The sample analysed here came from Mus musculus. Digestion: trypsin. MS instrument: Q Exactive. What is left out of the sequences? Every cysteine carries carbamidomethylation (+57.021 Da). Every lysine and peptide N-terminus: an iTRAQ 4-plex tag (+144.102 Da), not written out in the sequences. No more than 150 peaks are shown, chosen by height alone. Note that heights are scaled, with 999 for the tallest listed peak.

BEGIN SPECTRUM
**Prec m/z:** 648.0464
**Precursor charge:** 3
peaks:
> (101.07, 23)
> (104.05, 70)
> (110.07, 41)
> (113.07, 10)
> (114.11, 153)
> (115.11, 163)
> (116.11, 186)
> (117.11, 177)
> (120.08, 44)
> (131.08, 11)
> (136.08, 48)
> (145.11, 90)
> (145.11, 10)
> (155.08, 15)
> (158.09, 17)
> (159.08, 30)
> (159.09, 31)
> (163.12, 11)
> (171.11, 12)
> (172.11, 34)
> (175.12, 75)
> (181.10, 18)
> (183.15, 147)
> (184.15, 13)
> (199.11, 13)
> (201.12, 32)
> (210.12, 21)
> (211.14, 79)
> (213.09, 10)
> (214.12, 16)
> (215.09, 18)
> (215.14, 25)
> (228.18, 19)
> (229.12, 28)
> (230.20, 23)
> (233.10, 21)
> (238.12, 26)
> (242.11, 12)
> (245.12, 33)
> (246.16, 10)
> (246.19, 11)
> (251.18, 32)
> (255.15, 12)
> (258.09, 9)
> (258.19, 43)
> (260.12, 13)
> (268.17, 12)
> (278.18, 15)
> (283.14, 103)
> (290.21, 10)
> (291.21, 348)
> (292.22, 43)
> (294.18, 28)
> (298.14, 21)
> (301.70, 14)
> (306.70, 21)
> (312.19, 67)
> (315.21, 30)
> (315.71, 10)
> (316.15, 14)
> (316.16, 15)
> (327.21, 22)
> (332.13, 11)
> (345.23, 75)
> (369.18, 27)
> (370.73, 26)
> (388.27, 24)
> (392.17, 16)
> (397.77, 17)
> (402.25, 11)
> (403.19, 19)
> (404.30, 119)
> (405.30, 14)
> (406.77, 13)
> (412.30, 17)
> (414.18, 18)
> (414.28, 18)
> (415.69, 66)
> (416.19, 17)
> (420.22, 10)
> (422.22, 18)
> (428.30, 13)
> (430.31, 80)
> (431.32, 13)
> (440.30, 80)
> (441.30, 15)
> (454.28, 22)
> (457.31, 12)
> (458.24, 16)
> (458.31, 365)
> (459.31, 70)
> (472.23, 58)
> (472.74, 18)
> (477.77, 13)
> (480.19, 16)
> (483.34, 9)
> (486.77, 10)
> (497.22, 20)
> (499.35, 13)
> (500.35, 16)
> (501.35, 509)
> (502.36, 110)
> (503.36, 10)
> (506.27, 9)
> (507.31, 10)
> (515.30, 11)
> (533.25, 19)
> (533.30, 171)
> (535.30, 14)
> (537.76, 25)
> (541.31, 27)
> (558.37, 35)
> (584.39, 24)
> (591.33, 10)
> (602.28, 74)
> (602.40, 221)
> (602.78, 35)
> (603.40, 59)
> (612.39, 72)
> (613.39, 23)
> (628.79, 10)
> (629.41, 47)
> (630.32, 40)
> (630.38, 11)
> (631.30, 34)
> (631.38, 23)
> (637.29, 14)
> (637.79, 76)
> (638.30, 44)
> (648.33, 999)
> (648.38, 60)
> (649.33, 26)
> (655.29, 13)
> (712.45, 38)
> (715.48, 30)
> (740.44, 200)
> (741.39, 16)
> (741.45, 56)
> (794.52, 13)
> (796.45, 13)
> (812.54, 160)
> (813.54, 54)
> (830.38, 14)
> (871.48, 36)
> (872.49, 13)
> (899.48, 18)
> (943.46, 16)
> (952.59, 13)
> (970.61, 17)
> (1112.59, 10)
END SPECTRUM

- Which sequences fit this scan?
  #1 ISLPGQMTGTPITPLK, probability 0.99

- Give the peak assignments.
  291.21: y1, 404.30: y2, 501.35: y3, 251.18: y3++, 602.40: y4, 301.70: y4++, 715.48: y5, 812.54: y6, 406.77: y6++, 970.61: y8, 258.19: b1, 345.23: b2, 458.31: b3, 612.39: b5, 740.44: b6, 871.48: b7, 483.34: y3-H2O, 584.39: y4-H2O, 794.52: y6-H2O, 397.77: y6-H2O++, 952.59: y8-H2O, 327.21: b2-H2O, 440.30: b3-H2O, 1112.59: b10-H2O, 230.20: a1, 430.31: a3, 712.45: a6, 131.08: internal TG-CO, 155.08: internal PG, 159.08: internal TG, 171.11: internal TP-CO, 181.10: internal TP-H2O, 183.15: internal LP-CO, 199.11: internal TP, 201.12: internal SL, 211.14: internal LP, 215.09: internal MT-H2O, 215.14: internal IT, 233.10: internal MT, 242.11: internal TGT-H2O, 260.12: internal TGT, 268.17: internal LPG, 283.14: internal PGQ, 294.18: internal TPI-H2O, 312.19: internal TPI, 414.18: internal PGQM, 101.07: imm Q, 104.05: imm M, 145.11: tag ion, 114.11: reporter ion, 115.11: reporter ion, 116.11: reporter ion, 117.11: reporter ion, 184.15: internal LP-CO M+1, 292.22: y1 M+1, 405.30: y2 M+1, 431.32: a3 M+1, 441.30: b3-H2O M+1, 459.31: b3 M+1, 502.36: y3 M+1, 503.36: y3 M+2, 603.40: y4 M+1, 613.39: b5 M+1, 741.45: b6 M+1, 813.54: y6 M+1, 872.49: b7 M+1

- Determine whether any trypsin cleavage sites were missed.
  No, none.

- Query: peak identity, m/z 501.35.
  m/z 501.35 is due to y3, that is, the last 3 residues (PLK), charge 1+.

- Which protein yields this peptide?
  Golgi reassembly-stacking protein 2 (Gorasp2, Q99JX3), residues 213 to 228.

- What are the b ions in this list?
  b1, b2, b3, b5, b6 and b7.